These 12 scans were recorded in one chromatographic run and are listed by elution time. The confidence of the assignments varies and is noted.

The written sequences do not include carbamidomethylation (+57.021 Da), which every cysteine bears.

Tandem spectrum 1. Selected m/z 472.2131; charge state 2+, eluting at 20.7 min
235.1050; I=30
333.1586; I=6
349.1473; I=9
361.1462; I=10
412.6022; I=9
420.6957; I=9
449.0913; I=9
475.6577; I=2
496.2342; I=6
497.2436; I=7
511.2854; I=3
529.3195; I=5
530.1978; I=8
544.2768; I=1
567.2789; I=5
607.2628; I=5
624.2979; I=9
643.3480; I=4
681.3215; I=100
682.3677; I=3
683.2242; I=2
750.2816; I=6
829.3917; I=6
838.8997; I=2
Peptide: DFGQYADK
ID confidence: highly likely, 90%
Fragment matches:
y4 496.2342
y5 624.2979
y6 681.3215
y5-NH3 607.2628
a2 235.1050
internal FGQ 333.1586

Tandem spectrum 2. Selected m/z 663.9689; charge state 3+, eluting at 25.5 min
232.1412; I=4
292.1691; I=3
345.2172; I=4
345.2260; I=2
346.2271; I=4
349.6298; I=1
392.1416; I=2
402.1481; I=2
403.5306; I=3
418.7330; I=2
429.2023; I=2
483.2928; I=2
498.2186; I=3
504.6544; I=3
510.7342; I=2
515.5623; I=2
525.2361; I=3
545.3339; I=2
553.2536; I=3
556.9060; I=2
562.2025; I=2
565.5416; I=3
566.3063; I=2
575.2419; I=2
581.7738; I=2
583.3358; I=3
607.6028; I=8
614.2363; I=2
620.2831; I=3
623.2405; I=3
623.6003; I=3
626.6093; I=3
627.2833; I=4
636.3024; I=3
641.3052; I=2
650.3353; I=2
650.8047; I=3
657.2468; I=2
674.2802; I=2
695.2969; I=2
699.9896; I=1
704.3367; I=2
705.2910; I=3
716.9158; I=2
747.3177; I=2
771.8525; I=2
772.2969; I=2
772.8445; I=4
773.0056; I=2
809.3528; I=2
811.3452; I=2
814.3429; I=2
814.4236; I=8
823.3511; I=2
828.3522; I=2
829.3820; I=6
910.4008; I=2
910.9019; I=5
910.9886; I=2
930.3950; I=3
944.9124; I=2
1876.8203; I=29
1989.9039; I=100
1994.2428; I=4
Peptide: LGYNNEHGYETETHIGR
ID confidence: highly likely, 90%
Fragment matches:
y2 232.1412
y3 345.2260
y5 583.3358
y5++ 292.1691
y10++ 581.7738
y13++ 771.8525
y15++ 910.4008
y16 1876.8203
b7 828.3522
b14++ 823.3511
y5-NH3 566.3063
y11-H2O++ 641.3052
y16-NH3++ 930.3950
b6-NH3 674.2802
b7-NH3 811.3452
b12-H2O++ 695.2969
b14-H2O++ 814.3429
prec 1989.9039

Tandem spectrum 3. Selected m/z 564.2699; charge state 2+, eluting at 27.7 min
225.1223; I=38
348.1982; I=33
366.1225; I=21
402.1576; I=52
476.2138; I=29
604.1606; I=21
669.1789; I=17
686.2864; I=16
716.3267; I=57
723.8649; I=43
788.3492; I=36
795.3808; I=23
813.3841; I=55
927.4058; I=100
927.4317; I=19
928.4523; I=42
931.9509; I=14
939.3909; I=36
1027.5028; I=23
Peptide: SLFEM[+15.9949]TVER
ID confidence: highly likely, 90%
Fragment matches:
y7 927.4317
b3 348.1982

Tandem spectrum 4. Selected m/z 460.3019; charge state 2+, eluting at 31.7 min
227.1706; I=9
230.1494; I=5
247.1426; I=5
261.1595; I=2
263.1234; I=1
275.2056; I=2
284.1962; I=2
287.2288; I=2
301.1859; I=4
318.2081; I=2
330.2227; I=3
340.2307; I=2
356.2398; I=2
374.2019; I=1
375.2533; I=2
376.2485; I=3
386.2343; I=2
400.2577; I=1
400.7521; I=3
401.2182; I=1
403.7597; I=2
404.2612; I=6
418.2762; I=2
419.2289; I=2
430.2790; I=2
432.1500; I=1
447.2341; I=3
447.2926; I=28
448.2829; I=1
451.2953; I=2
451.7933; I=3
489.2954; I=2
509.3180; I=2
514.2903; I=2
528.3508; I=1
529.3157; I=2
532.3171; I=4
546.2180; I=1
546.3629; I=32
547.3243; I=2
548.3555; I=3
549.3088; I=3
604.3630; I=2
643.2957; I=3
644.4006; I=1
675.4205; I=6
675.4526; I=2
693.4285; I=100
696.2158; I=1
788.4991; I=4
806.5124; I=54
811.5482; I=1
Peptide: ILFVATKK
ID confidence: almost certain, 99%
Fragment matches:
y2 275.2056
y4 447.2926
y5 546.3629
y6 693.4285
y7 806.5124
y7++ 403.7597
y5-H2O 528.3508
y6-H2O 675.4205
y7-H2O 788.4991
prec-H2O++ 451.2953
prec-NH3++ 451.7933
internal TK 230.1494
internal FV 247.1426
internal LF 261.1595
internal ATK 301.1859
internal VATK 400.2577
internal FVAT 419.2289

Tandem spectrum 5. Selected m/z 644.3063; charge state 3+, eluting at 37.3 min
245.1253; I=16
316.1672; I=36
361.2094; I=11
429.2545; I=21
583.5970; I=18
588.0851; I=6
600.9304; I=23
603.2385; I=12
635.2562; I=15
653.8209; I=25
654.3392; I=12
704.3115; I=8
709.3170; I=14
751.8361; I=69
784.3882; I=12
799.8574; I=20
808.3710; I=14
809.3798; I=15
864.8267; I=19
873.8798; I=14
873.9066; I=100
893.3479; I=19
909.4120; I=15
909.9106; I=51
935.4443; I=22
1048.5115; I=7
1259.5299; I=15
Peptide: IAMLSYSSGSSGKGDEVDK
ID confidence: highly likely, 90%
Fragment matches:
y3 361.2094
y15++ 751.8361
y16++ 808.3710
y17++ 873.9066
y18++ 909.4120
b3 316.1672
b4 429.2545
y16-NH3++ 799.8574

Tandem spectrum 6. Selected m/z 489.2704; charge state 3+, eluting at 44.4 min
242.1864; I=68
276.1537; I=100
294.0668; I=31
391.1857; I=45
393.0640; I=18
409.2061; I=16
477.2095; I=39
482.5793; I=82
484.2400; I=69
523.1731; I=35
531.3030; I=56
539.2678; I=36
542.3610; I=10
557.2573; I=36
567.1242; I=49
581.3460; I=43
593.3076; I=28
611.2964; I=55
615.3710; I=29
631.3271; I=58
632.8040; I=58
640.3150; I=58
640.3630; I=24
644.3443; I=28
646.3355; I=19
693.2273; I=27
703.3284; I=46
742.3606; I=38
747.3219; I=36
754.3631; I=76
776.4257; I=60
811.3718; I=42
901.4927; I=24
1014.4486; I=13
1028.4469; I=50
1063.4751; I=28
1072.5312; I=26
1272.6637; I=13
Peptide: LKNVSLGYSLDEK
ID confidence: highly likely, 90%
Fragment matches:
y2 276.1537
y3 391.1857
y6 754.3631
y7 811.3718
b2 242.1864

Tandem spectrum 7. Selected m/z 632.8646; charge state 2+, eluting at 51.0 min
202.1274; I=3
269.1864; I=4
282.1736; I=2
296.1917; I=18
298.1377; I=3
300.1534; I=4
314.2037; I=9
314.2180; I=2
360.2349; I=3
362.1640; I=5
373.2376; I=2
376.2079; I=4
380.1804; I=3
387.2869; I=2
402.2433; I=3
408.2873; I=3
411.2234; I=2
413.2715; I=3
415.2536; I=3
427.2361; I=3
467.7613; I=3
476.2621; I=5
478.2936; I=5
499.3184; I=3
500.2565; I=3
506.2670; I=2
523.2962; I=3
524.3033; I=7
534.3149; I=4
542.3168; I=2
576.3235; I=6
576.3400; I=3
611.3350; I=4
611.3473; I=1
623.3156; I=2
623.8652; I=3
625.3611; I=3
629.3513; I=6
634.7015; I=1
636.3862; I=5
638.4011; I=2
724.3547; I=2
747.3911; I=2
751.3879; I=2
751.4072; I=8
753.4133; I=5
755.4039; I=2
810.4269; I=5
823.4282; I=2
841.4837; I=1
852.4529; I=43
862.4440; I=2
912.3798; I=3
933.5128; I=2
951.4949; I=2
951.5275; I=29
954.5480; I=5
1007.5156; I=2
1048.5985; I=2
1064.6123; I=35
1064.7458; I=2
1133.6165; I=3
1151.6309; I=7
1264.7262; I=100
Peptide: ISIVTDIYGRK
ID confidence: almost certain, 99%
Fragment matches:
y3 360.2349
y4 523.2962
y5 636.3862
y6 751.4072
y6++ 376.2079
y7 852.4529
y8 951.5275
y8++ 476.2621
y9 1064.6123
y10 1151.6309
y10++ 576.3235
b3 314.2037
b4 413.2715
b6 629.3513
y4-NH3 506.2670
y8-H2O 933.5128
y8-NH3++ 467.7613
y9-NH3++ 524.3033
y10-H2O 1133.6165
b3-H2O 296.1917
b6-H2O 611.3350
prec-H2O++ 623.8652
prec 1264.7262

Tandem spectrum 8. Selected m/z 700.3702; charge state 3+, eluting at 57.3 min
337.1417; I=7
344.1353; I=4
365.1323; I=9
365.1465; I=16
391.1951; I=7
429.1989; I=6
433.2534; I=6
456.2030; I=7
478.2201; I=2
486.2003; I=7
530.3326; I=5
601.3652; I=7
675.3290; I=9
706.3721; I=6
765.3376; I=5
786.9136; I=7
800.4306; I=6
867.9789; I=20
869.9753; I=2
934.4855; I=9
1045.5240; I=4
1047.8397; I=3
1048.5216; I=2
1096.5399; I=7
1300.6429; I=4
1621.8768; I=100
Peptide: SYNLPVGAHLMVENGEKIK
ID confidence: about even, 60%
Fragment matches:
y15 1621.8768
y16++ 867.9789
b3 365.1465
b4 478.2201
y7-NH3 800.4306
internal YNL 391.1951

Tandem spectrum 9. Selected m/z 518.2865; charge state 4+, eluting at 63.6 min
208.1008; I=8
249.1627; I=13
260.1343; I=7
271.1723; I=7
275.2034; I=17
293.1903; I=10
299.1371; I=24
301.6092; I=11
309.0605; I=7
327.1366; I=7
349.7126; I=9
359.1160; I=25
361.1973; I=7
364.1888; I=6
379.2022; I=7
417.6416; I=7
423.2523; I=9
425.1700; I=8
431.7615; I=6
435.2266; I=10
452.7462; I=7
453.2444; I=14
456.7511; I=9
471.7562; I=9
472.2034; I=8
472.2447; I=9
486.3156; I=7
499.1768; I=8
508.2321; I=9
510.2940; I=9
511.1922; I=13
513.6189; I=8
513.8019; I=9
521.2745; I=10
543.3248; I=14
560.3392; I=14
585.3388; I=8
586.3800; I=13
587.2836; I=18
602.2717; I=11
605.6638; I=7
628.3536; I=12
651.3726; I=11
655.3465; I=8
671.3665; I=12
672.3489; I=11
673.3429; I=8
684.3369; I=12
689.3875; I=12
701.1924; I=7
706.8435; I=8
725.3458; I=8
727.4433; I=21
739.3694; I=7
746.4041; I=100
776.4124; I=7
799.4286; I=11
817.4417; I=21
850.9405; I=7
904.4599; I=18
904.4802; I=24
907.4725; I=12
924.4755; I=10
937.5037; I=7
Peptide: IQKPIFYYLSAGEGDIKK
ID confidence: highly likely, 90%
Fragment matches:
y2 275.2034
y5 560.3392
y6 689.3875
y7 746.4041
y8 817.4417
y9 904.4802
y9++ 452.7462
y12++ 672.3489
y15++ 850.9405
b6 727.4433
y6-H2O 671.3665
y8-H2O 799.4286
internal YLS 364.1888
internal YLSA 435.2266
internal PIFY 521.2745
internal IFYY 587.2836
internal PIFYY 684.3369

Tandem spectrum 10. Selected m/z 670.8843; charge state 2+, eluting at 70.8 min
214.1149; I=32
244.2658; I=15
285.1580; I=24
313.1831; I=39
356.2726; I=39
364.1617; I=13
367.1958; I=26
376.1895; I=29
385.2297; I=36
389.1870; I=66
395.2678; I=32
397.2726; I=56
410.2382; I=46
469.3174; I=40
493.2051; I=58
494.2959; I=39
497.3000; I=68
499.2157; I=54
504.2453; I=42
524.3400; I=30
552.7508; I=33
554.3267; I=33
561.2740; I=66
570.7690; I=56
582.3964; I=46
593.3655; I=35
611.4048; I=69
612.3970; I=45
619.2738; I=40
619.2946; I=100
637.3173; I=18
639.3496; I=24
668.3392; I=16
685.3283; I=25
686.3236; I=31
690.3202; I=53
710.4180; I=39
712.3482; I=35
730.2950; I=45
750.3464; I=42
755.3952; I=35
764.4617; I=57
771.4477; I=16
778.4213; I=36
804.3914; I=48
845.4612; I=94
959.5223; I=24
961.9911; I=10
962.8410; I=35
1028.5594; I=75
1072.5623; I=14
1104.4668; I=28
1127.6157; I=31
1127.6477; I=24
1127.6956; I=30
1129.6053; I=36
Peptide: NVVAIILGGGQGSR
ID confidence: highly likely, 90%
Fragment matches:
y5 504.2453
y6 561.2740
y11 1028.5594
y12 1127.6477
b2 214.1149
b3 313.1831
b5 497.3000
b4-NH3 367.1958
b6-NH3 593.3655

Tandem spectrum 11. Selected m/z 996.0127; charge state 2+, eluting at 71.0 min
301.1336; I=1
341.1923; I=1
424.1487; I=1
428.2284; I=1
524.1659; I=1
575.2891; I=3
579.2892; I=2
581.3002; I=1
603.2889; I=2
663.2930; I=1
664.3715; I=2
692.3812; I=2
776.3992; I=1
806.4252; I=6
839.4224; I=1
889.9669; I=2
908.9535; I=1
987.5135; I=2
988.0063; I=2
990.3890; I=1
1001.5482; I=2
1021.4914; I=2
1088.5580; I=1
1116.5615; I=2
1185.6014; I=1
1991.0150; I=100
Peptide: VDVQHLNPDWLVFSGHK
ID confidence: highly likely, 90%
Fragment matches:
y3 341.1923
y4 428.2284
y5 575.2891
y9 1088.5580
y10 1185.6014
y14++ 839.4224
b5 579.2892
b6 692.3812
b7 806.4252
prec-NH3++ 987.5135
prec 1991.0150
prec-NH3++ isotope 988.0063

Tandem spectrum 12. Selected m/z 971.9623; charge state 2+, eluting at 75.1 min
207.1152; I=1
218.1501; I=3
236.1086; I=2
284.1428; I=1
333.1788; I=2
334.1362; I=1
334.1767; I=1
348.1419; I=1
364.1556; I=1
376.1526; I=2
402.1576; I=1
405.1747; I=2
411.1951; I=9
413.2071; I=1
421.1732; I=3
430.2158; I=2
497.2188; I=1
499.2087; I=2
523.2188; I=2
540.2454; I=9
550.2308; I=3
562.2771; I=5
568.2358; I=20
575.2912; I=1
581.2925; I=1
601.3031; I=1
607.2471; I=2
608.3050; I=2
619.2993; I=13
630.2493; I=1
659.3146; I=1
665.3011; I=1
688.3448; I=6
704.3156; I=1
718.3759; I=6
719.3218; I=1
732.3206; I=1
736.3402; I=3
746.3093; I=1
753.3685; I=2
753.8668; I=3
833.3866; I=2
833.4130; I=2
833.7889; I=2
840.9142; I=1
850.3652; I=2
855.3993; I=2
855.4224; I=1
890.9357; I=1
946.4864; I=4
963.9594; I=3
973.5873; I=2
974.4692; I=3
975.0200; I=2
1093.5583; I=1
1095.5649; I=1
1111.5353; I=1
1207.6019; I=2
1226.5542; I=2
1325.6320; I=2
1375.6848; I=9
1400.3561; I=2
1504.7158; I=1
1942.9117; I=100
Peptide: YAGFEPANFLDVGGTADAK
ID confidence: almost certain, 99%
Fragment matches:
y2 218.1501
y3 333.1788
y6 562.2771
y7 619.2993
y8 718.3759
y9 833.4130
y10 946.4864
y11 1093.5583
y12 1207.6019
y14 1375.6848
y14++ 688.3448
y15 1504.7158
b5 568.2358
b6 665.3011
b7 736.3402
b8 850.3652
y7-H2O 601.3031
b5-H2O 550.2308
a2 207.1152
a5 540.2454
prec 1942.9117
internal AGFE 405.1747

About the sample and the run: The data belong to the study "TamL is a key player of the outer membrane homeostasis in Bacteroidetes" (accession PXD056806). Organism(s): Flavobacterium johnsoniae. Sample conditions: medium: CYE medium. For digestion, trypsin was used. The mass spectrometer used for acquisition was timsTOF Pro.